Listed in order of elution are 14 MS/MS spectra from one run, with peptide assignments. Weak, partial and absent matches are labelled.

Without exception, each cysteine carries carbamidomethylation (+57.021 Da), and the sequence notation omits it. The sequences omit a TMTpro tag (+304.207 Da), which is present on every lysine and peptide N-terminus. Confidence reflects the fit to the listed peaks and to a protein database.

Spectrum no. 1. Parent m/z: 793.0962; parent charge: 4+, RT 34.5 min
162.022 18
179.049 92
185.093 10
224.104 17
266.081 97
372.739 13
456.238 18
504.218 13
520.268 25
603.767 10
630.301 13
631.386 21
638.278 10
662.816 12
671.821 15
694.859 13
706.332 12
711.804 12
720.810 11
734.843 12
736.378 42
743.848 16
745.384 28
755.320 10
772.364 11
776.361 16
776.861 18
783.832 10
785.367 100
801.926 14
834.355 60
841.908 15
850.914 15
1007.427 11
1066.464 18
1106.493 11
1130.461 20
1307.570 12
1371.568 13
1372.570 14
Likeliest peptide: S(+79.97)RTLS(+79.97)QSSESGTLPSGPPGHTM(+15.99)EVSC [0.65]; else SRT(+79.97)LS(+79.97)QSSESGTLPSGPPGHTM(+15.99)EVSC [0.25]; else something unlisted [0.10]
Observed mass: 3168.356 Da
Annotation (first sequence): 179.049 (y1), 185.093 (int. PS), 266.081 (y2), 372.739 (b4-H3PO4++), 456.238 (b5-H3PO4++), 520.268 (b6-H3PO4++), 603.767 (b7-H2O++), 631.386 (b3-H3PO4), 671.821 (b9-H3PO4++), 711.804 (b9-H2O++), 720.810 (b9++), 743.848 (b11-H3PO4++), 755.320 (b10-H2O++), 783.832 (b11-H2O++), 834.355 (b12-H2O++), 850.914 (b13-H3PO4++), 1066.464 (y10-CH4SO), 1130.461 (y10), 1307.570 (y13-CH4SO), 1371.568 (y13), 1372.570 (y13 M+1)

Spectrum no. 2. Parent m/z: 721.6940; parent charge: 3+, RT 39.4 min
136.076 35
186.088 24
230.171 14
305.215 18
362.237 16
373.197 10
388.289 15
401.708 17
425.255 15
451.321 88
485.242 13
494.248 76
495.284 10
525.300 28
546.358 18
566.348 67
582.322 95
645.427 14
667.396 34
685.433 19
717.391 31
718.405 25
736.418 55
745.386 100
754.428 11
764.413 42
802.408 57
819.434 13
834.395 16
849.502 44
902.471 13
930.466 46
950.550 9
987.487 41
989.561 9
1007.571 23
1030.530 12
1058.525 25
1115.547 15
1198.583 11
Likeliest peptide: GYGYGQGAGTLS(+79.97)TDK [0.98]
Modified residues: phosphorylation on S12
Observed mass: 2162.060 Da
Annotation: 136.076 (immonium Y), 186.088 (int. GQ), 305.215 (intact tag), 362.237 (b1), 425.255 (y5-H3PO4++), 451.321 (y1), 525.300 (b2), 566.348 (y2), 582.322 (b3), 667.396 (y3), 717.391 (a4), 736.418 (y4-H3PO4), 745.386 (b4), 802.408 (b5), 834.395 (y4), 849.502 (y5-H3PO4), 902.471 (a6), 930.466 (b6), 950.550 (y6-H3PO4), 987.487 (b7), 1007.571 (y7-H3PO4), 1030.530 (a8), 1058.525 (b8), 1115.547 (b9), 1198.583 (b10-H2O)

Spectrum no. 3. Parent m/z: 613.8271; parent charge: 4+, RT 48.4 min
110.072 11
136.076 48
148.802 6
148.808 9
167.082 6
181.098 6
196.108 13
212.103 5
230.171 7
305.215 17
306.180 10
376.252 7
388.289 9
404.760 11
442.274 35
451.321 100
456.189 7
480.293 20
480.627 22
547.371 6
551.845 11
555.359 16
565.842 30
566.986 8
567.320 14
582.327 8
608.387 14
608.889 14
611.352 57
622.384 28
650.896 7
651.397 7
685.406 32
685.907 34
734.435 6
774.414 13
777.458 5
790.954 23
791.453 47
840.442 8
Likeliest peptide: HIPRPPQLGS(+79.97)PNYCK [0.99]
Modified residues: phosphorylation on S10
Observed mass: 2451.279 Da
Annotation: 110.072 (immonium H), 136.076 (immonium Y), 212.103 (int. PN), 305.215 (intact tag), 306.180 (y2++), 404.760 (b4++), 442.274 (b1), 451.321 (y1), 555.359 (b2), 565.842 (b7++), 611.352 (y2), 622.384 (b8++), 650.896 (b9++), 651.397 (b9++ M+1), 685.406 (b10-H3PO4++), 685.907 (b10-H3PO4++ M+1), 774.414 (y3), 790.954 (b12-H3PO4++)

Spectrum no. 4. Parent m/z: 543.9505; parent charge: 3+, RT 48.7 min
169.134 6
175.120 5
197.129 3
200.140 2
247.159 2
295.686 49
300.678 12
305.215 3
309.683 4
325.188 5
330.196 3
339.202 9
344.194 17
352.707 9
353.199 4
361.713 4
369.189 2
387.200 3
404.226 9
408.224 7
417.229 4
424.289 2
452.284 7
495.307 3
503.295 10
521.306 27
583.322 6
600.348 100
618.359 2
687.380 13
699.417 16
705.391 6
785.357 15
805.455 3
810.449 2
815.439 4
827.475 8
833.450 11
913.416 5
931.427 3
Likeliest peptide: FS(+79.97)PSQVPVQTR [0.99]
Modified residues: phosphorylation on S2
Observed mass: 1628.830 Da
Annotation: 169.134 (int. VP-CO), 175.120 (y1), 197.129 (int. VP), 300.678 (y5++), 305.215 (intact tag), 325.188 (int. QVP), 387.200 (y3-NH3), 404.226 (y3), 424.289 (a1), 452.284 (b1), 503.295 (y4), 521.306 (b2-H3PO4), 583.322 (y5-NH3), 600.348 (y5), 618.359 (b3-H3PO4), 699.417 (y6), 705.391 (b4-H3PO4), 785.357 (b4-H2O), 810.449 (y7-NH3), 827.475 (y7), 833.450 (b5-H3PO4), 913.416 (b5-H2O), 931.427 (b5)

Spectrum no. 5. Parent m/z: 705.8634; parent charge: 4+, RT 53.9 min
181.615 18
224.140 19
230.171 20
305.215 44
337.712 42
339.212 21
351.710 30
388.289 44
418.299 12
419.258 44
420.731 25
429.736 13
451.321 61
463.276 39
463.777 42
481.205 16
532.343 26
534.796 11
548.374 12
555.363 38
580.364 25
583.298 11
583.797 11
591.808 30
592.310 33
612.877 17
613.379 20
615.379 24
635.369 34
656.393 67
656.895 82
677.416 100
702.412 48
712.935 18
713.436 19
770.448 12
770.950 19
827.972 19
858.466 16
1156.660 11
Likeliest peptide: NLT(+79.97)SSS(+79.97)LNDISDKPEK [0.40]; else NLTS(+79.97)SS(+79.97)LNDISDKPEK [0.25]; else NLT(+79.97)SS(+79.97)SLNDISDKPEK [0.20]; else NLTS(+79.97)S(+79.97)SLNDISDKPEK [0.10]
Observed mass: 2819.424 Da
Annotation (first sequence): 305.215 (intact tag), 339.212 (y3++), 419.258 (b1), 451.321 (y1), 532.343 (b2), 555.363 (y4++), 580.364 (y2), 612.877 (y5++), 613.379 (y5++ M+1), 615.379 (b3-H3PO4), 635.369 (int. SDK), 656.393 (y6++), 656.895 (y6++ M+1), 677.416 (y3), 702.412 (b4-H3PO4), 712.935 (y7++), 713.436 (y7++ M+1), 770.448 (y8++), 770.950 (y8++ M+1)

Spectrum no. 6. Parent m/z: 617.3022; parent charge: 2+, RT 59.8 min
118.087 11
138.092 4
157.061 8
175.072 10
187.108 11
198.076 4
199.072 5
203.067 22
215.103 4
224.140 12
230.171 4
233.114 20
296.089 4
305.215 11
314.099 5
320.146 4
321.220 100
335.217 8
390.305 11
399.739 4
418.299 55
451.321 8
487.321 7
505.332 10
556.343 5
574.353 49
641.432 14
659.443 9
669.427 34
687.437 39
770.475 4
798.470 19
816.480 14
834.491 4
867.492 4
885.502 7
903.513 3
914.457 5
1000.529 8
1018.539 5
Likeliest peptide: LSS(+79.97)IESDV [0.98]
Modified residues: phosphorylation on S3
Observed mass: 1232.590 Da
Annotation: 118.087 (y1), 175.072 (int. SD-CO), 203.067 (int. SD), 215.103 (y2-H2O), 233.114 (y2), 305.215 (intact tag), 320.146 (y3), 390.305 (a1), 418.299 (b1), 487.321 (b2-H2O), 505.332 (b2), 574.353 (b3-H3PO4), 687.437 (b4-H3PO4), 816.480 (b5-H3PO4), 903.513 (b6-H3PO4), 914.457 (b5), 1018.539 (b7-H3PO4)

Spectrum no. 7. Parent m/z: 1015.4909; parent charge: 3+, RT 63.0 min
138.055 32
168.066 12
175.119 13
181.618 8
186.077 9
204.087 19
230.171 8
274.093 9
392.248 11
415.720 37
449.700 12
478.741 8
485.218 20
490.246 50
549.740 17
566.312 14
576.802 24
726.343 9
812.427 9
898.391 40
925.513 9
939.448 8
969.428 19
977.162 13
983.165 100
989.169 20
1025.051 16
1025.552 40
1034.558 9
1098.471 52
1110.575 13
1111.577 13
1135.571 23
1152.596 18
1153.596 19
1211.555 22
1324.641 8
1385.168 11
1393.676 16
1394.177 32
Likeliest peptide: SSSCGDAELLGQATLPVGS(+79.97)PSRPMSR [0.90]; else SSSCGDAELLGQATLPVGSPS(+79.97)RPMSR [0.05]
Modified residues: phosphorylation on S19
Observed mass: 3043.451 Da
Annotation (first sequence): 175.119 (y1), 392.248 (b1), 415.720 (y7++), 478.741 (y9-H3PO4++), 490.246 (y4), 566.312 (b3), 576.802 (y11-H3PO4++), 726.343 (b4), 812.427 (y7-H2O), 898.391 (b6), 969.428 (b7), 1025.051 (y20-H3PO4++), 1098.471 (b8), 1152.596 (y11-H3PO4), 1153.596 (y11-H3PO4 M+1), 1211.555 (b9), 1324.641 (b10)

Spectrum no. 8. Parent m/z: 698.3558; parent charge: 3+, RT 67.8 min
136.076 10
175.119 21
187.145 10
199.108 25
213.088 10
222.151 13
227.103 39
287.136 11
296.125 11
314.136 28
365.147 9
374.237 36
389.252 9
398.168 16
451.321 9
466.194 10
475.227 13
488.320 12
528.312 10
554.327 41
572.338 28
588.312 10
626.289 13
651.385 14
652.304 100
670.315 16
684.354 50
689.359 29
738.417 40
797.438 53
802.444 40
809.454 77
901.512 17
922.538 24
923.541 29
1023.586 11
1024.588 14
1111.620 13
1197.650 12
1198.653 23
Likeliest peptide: S(+79.97)PTPESSTIASYVTLR [0.99]
Modified residues: phosphorylation on S1
Observed mass: 2092.046 Da
Annotation: 136.076 (immonium Y), 175.119 (y1), 296.125 (int. PES-H2O), 314.136 (int. PES), 389.252 (y3), 488.320 (y4), 572.338 (b3-H3PO4), 651.385 (y5), 652.304 (b3-H2O), 670.315 (b3), 738.417 (y6), 809.454 (y7), 922.538 (y8), 1023.586 (y9), 1197.650 (y11)

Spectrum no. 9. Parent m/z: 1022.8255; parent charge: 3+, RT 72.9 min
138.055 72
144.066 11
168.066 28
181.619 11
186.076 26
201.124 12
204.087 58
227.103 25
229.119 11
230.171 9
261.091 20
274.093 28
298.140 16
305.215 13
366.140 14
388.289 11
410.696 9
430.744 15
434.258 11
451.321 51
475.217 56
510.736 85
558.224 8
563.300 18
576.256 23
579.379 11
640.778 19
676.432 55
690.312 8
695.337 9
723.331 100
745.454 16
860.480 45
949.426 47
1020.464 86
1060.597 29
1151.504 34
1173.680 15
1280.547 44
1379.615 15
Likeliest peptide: EECPEAMEVETSVISIDS(+79.97)PQK [0.99]
Modified residues: phosphorylation on S18
Observed mass: 3065.455 Da
Annotation: 201.124 (int. IS), 227.103 (int. PE), 229.119 (int. EV), 261.091 (int. ME), 298.140 (int. PEA), 305.215 (intact tag), 430.744 (y5-H3PO4++), 434.258 (b1), 451.321 (y1), 558.224 (int. PEAME), 563.300 (b2), 579.379 (y2), 676.432 (y3), 695.337 (a3), 723.331 (b3), 745.454 (y4-H3PO4), 860.480 (y5-H3PO4), 949.426 (b5), 1020.464 (b6), 1060.597 (y7-H3PO4), 1151.504 (b7), 1173.680 (y8-H3PO4), 1280.547 (b8), 1379.615 (b9)

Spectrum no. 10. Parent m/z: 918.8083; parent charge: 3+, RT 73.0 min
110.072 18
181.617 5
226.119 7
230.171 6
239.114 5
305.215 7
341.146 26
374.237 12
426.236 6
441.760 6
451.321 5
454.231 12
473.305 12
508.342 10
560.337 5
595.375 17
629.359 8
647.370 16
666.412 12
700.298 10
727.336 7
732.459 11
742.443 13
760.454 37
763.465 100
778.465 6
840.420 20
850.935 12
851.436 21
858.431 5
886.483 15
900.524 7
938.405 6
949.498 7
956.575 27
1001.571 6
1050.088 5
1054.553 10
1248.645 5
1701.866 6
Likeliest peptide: S(+79.97)VSSIPVPQDIMDTHPASGK [0.90]; else SVS(+79.97)SIPVPQDIMDTHPASGK [0.05]
Modified residues: phosphorylation on S1
Observed mass: 2753.403 Da
Annotation (first sequence): 110.072 (immonium H), 226.119 (int. PQ), 239.114 (int. TH), 305.215 (intact tag), 341.146 (int. PQD), 441.760 (y6-H2O++), 451.321 (y1), 454.231 (int. PQDI), 473.305 (b2-H3PO4), 508.342 (y2), 560.337 (b3-H3PO4), 595.375 (y3), 647.370 (b4-H3PO4), 666.412 (y4), 700.298 (int. PQDIMD), 727.336 (b4-H2O), 760.454 (b5-H3PO4), 763.465 (y5), 840.420 (b5-H2O), 850.935 (y13++), 851.436 (y13++ M+1), 858.431 (b5), 900.524 (y6), 956.575 (b7-H3PO4), 1001.571 (y7), 1054.553 (b7)

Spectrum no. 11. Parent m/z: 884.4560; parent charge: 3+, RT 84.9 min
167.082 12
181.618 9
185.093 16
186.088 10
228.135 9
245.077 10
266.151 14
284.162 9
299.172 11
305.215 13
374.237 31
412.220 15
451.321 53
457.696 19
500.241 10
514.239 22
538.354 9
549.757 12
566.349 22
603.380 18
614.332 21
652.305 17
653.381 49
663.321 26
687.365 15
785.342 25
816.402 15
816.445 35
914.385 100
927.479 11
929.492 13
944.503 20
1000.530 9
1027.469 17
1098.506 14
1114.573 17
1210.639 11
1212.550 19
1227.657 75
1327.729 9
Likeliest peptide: S(+79.97)PTDEIANLVPSVQYSDK [0.98]
Modified residues: phosphorylation on S1
Observed mass: 2650.346 Da
Annotation: 167.082 (int. PS-H2O), 185.093 (int. PS), 186.088 (int. AN), 228.135 (int. NL), 245.077 (int. DE), 266.151 (int. VPS-H2O), 284.162 (int. VPS), 299.172 (int. IAN), 305.215 (intact tag), 412.220 (int. PSVQ), 451.321 (y1), 566.349 (y2), 614.332 (y8++), 652.305 (b3-H2O), 653.381 (y3), 687.365 (b4-H3PO4), 785.342 (b4), 816.402 (b5-H3PO4), 816.445 (y4), 914.385 (b5), 927.479 (y5-NH3), 929.492 (b6-H3PO4), 944.503 (y5), 1000.530 (b7-H3PO4), 1027.469 (b6), 1098.506 (b7), 1114.573 (b8-H3PO4), 1210.639 (y8-NH3), 1212.550 (b8), 1227.657 (y8)

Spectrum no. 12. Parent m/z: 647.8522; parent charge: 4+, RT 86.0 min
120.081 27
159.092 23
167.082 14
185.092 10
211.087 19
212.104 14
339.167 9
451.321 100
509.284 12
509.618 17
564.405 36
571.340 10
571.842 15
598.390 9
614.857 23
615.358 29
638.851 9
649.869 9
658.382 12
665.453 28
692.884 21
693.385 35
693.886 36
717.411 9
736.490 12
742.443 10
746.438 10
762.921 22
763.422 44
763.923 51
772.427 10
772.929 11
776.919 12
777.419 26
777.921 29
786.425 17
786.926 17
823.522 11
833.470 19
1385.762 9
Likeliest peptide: RPPEMLLSSS(+79.97)WPSATLK [0.65]; else RPPEMLLSS(+79.97)SWPSATLK [0.25]
Observed mass: 2587.380 Da
Annotation (first sequence): 159.092 (immonium W), 451.321 (y1), 564.405 (y2), 571.340 (b7++), 614.857 (b8++), 615.358 (b8++ M+1), 665.453 (y3), 692.884 (b10-H3PO4++), 693.385 (b10-H3PO4++ M+1), 693.886 (b10-H3PO4++ M+2), 736.490 (y4), 823.522 (y5)

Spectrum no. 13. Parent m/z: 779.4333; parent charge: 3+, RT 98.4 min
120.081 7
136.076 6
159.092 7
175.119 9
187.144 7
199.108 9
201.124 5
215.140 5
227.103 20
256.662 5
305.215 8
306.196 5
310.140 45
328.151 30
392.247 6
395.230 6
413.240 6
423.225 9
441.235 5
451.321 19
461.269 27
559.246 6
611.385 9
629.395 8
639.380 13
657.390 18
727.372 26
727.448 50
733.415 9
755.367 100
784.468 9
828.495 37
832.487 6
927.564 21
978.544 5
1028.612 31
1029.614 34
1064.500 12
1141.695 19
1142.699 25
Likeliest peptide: SS(+79.97)PVPETILTVTPAATVLR [0.98]
Modified residues: phosphorylation on S2
Observed mass: 2335.278 Da
Annotation: 175.119 (y1), 187.144 (int. TI-CO), 199.108 (int. TP), 201.124 (int. TV), 215.140 (int. TI), 227.103 (int. PE), 305.215 (intact tag), 310.140 (int. PET-H2O), 328.151 (int. PET), 392.247 (b1), 423.225 (int. PVPE), 441.235 (int. PETI), 461.269 (b2-H3PO4), 559.246 (b2), 657.390 (b4-H3PO4), 727.372 (a4), 727.448 (y7), 755.367 (b4), 828.495 (y8), 832.487 (y16-NH3++), 927.564 (y9), 1028.612 (y10), 1029.614 (y10 M+1), 1064.500 (b7-H2O), 1141.695 (y11), 1142.699 (y11 M+1)

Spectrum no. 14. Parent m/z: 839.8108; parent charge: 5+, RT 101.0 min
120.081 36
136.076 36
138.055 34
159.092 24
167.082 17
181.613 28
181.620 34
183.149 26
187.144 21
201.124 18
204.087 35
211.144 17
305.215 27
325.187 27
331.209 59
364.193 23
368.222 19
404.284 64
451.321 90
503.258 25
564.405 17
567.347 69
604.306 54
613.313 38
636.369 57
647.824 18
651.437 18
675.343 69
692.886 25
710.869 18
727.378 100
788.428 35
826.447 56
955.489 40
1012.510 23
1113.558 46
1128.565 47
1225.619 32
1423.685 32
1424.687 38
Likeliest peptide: VYCVEGTPINFSTATSLSDLTIES(+79.97)PPNELATGDGVR [0.80]; else something unlisted [0.20]
Observed mass: 4194.018 Da
Annotation: 120.081 (immonium F), 136.076 (immonium Y), 183.149 (int. PI-CO), 201.124 (int. SL), 211.144 (int. PI), 305.215 (intact tag), 325.187 (int. PIN), 331.209 (y3), 404.284 (b1), 503.258 (y5), 567.347 (b2), 604.306 (y6), 613.313 (y12++), 647.824 (y13-H3PO4++), 675.343 (y7), 727.378 (b3), 788.428 (y8), 826.447 (b4), 955.489 (b5), 1012.510 (b6), 1113.558 (b7), 1128.565 (y11), 1225.619 (y12), 1423.685 (y14-H3PO4), 1424.687 (y14-H3PO4 M+1)

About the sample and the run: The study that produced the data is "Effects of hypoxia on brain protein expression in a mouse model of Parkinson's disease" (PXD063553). Source species: Mus musculus. The study tests whether chronic continuous hypoxia (11% oxygen) prevents neurodegeneration in a mouse Parkinson's disease model made by intrastriatal injection of alpha-synuclein preformed fibrils, with alpha-synuclein monomer as the control. Substantia nigra proteomes and phosphoproteomes from four groups (monomer or fibril injection, each under normoxia or hypoxia) were quantified by TMTpro multiplexing. Recorded for this sample: strain: C57BL/6J; material: substantia nigra; extract: phosphopeptide enrichment (Fe-NTA); method: TMTpro multiplex, Orbitrap LC-MS/MS; mixed conditions: alpha-synuclein monomer or preformed fibril injection, normoxia (21% oxygen) or hypoxia (11% oxygen). Proteolysis: trypsin. The data were collected using HCD fragmentation.